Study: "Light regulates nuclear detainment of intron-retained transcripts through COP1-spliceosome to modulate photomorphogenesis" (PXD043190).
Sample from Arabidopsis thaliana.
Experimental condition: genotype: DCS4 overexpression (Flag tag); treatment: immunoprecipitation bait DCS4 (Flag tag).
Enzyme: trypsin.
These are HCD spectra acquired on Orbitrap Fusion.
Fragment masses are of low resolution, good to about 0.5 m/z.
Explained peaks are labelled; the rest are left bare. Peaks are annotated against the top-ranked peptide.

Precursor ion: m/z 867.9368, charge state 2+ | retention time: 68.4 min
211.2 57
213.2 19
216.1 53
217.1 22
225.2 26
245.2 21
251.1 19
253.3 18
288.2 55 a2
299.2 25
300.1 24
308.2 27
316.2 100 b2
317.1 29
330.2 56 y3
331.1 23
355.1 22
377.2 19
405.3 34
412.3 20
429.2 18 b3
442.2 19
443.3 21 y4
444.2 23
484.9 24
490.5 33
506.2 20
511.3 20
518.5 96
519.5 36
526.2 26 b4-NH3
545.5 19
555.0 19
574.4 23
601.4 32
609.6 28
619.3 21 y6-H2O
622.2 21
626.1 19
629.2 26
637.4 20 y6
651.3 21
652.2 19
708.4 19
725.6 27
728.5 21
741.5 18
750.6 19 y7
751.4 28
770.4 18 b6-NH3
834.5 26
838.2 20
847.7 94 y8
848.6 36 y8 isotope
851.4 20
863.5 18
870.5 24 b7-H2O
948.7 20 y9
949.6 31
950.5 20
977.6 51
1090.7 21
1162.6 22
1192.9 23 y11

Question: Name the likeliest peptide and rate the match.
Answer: {"WELNDETPLGHLPLT": "almost certain"}

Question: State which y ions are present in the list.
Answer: y3, y4, y6, y7, y8, y9 and y11.